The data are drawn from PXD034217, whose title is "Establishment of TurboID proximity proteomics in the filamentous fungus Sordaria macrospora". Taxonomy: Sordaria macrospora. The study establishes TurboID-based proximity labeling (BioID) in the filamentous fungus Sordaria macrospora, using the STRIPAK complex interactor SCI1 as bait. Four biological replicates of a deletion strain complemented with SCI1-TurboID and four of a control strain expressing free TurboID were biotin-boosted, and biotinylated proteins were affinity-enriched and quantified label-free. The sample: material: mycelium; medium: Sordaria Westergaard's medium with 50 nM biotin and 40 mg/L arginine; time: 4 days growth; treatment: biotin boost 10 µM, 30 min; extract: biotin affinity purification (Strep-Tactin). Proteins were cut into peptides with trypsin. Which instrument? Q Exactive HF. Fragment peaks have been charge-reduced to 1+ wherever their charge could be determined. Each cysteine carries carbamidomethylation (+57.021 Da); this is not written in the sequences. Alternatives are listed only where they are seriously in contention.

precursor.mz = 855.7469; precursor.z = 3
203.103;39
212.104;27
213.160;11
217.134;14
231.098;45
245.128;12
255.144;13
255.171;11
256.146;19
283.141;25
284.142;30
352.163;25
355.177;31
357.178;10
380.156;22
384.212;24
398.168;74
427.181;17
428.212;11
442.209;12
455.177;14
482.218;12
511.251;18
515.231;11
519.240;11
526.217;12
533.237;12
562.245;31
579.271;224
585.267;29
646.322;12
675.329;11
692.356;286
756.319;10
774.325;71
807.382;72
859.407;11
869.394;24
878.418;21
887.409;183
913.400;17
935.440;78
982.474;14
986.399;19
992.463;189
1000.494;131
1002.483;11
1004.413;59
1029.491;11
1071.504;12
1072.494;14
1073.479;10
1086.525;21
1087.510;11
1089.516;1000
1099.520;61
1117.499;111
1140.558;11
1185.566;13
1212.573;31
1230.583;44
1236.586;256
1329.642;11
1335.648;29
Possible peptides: {"TEPWASTCALLVFPGGADLPFCR": "99%"}
Modified residues: only the fixed ones; Molecular formula: C116H173N29O33S2; Mass error: -0.1 ppm; Intensity explained: 79%; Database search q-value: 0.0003; Organism: Sordaria macrospora; Measured neutral mass: 2564.219 Da; Residues the ladder does not order: T1-E2, P3-A5, S6-A9, F21-R23
Explained peaks:
203.103;39 "a2"
212.104;27 "internal PGG"
213.160;11 "internal LV"
217.134;14 "internal FP-28"
231.098;45 "b2"
245.128;12 "internal FP"
255.144;13 "n/a"
255.171;11 "n/a"
256.146;19 "internal PW-28"
283.141;25 "internal PGGA"
284.142;30 "internal PW"
352.163;25 "n/a"
355.177;31 "internal PWA"
357.178;10 "internal GADL"
380.156;22 "n/a"
384.212;24 "n/a"
398.168;74 "internal PGGAD"
427.181;17 "n/a"
428.212;11 "n/a"
442.209;12 "internal PWAS"
455.177;14 "n/a"
482.218;12 "y3"
511.251;18 "internal PGGADL"
515.231;11 "n/a"
519.240;11 "n/a"
526.217;12 "n/a"
533.237;12 "n/a"
562.245;31 "y4-17"
579.271;224 "y4"
585.267;29 "b5"
646.322;12 "n/a"
675.329;11 "y5-17"
692.356;286 "y5"
756.319;10 "n/a"
774.325;71 "n/a"
807.382;72 "y6"
859.407;11 "n/a"
869.394;24 "n/a"
878.418;21 "y7"
887.409;183 "n/a"
913.400;17 "n/a"
935.440;78 "y8"
982.474;14 "y18-17^2"
986.399;19 "b9-18"
992.463;189 "y9"
1000.494;131 "n/a"
1002.483;11 "n/a"
1004.413;59 "b9"
1029.491;11 "n/a"
1071.504;12 "y10-18"
1072.494;14 "y10-17"
1073.479;10 "n/a"
1086.525;21 "n/a"
1087.510;11 "n/a"
1089.516;1000 "y10"
1099.520;61 "n/a"
1117.499;111 "b10"
1140.558;11 "n/a"
1185.566;13 "n/a"
1212.573;31 "b11-18"
1230.583;44 "b11"
1236.586;256 "y11"
1329.642;11 "b12"
1335.648;29 "y12"